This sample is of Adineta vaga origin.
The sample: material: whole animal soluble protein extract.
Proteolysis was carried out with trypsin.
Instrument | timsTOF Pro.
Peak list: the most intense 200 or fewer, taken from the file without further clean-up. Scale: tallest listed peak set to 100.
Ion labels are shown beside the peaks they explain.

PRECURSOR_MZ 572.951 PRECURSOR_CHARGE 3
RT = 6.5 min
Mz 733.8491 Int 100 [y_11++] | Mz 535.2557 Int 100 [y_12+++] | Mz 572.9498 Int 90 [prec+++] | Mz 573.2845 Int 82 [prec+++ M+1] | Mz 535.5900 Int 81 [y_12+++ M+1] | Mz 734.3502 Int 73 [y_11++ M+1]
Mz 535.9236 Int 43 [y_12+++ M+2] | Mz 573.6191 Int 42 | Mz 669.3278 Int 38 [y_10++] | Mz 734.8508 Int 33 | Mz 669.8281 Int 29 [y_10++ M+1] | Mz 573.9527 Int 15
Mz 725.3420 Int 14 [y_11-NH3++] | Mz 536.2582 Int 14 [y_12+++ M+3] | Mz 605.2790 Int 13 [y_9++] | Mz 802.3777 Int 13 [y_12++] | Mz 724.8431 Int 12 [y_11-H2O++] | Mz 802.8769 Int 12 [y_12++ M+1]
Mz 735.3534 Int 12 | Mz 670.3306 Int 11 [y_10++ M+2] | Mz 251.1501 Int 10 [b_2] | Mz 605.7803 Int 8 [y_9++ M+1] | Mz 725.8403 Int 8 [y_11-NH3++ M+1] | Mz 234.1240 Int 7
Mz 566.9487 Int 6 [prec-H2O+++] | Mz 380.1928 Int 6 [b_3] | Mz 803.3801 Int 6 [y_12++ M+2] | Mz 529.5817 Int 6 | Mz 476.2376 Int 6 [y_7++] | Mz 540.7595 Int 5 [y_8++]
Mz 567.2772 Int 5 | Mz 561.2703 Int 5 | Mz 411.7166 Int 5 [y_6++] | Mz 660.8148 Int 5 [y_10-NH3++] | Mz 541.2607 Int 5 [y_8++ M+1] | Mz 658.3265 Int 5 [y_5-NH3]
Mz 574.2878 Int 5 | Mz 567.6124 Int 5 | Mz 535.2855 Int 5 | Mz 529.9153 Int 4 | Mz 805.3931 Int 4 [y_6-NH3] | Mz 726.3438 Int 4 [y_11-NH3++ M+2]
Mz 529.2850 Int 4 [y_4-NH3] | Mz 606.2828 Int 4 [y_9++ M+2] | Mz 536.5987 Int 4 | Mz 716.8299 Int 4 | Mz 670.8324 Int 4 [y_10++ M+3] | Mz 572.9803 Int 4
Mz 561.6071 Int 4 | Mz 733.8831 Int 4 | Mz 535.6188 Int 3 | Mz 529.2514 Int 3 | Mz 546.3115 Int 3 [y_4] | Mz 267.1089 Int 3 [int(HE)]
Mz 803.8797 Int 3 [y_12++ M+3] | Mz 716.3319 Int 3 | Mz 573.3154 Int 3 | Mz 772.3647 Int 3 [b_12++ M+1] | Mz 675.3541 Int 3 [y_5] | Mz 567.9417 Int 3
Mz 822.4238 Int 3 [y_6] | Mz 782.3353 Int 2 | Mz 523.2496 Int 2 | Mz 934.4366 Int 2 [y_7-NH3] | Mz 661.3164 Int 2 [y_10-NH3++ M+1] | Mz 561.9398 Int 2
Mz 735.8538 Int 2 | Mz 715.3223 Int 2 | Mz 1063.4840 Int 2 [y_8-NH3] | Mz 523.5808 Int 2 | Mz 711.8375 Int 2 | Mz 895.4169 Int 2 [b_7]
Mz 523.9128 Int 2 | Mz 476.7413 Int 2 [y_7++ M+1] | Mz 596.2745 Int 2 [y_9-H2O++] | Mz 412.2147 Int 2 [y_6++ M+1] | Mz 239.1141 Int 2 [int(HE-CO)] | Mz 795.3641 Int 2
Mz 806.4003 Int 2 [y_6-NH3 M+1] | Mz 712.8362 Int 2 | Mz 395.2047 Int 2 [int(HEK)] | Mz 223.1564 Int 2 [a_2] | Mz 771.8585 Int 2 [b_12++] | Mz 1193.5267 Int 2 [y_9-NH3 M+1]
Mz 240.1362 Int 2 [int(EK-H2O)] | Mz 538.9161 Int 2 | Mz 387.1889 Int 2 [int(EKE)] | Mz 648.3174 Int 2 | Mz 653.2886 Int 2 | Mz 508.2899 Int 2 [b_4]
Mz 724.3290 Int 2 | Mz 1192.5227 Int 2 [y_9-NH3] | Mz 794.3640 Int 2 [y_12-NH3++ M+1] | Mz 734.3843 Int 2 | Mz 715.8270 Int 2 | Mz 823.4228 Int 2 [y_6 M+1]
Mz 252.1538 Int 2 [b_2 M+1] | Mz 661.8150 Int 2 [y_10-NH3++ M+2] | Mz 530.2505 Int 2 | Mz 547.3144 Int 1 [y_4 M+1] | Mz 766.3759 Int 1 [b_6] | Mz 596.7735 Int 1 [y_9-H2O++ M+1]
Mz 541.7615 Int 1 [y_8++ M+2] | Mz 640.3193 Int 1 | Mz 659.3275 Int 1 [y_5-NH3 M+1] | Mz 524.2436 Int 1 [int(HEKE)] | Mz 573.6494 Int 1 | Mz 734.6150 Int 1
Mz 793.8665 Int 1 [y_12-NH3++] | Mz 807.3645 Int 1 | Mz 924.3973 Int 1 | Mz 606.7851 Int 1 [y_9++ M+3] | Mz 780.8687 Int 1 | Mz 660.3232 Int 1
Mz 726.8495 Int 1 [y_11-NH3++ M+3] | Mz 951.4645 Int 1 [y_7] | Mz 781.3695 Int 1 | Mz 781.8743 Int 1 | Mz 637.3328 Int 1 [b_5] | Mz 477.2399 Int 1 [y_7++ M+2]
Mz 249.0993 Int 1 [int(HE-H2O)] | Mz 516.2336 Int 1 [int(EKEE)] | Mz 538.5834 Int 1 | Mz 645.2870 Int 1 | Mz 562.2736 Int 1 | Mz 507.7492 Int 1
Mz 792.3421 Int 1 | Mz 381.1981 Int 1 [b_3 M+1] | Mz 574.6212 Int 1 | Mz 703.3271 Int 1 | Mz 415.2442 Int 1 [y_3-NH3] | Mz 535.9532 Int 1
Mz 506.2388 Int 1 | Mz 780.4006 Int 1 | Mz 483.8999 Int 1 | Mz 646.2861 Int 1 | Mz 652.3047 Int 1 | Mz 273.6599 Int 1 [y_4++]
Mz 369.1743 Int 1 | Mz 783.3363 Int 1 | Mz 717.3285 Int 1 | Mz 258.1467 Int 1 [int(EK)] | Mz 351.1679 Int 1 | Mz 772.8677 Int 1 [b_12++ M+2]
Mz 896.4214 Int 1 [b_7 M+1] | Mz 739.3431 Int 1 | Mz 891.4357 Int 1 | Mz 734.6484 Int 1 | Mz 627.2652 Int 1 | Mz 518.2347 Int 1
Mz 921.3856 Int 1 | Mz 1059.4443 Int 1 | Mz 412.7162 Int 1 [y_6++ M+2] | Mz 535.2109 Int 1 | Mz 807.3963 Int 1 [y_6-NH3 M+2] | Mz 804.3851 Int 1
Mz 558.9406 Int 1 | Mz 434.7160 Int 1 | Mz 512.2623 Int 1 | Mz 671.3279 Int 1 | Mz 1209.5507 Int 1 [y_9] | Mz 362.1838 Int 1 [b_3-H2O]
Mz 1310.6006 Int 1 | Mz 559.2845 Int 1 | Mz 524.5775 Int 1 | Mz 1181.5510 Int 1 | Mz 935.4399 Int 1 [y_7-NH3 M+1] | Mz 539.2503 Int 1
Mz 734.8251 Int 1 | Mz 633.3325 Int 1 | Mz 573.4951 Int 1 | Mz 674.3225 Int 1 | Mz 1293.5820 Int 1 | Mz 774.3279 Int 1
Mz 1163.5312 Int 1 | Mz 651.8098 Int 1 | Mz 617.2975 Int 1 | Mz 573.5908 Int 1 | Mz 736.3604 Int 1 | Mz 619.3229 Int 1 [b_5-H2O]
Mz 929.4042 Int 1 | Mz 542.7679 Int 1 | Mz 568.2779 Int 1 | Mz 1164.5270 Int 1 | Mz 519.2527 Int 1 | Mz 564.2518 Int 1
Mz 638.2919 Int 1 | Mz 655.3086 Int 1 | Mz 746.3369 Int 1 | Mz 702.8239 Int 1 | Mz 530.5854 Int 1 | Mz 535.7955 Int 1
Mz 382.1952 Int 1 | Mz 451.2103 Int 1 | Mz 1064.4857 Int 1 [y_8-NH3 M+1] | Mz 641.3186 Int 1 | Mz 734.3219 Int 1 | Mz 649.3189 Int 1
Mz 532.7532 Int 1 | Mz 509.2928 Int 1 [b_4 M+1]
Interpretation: IHEKEEEFENTRR (99%)
Mods: none | Molecular formula: C72H113N23O26 | Matched intensity: 77%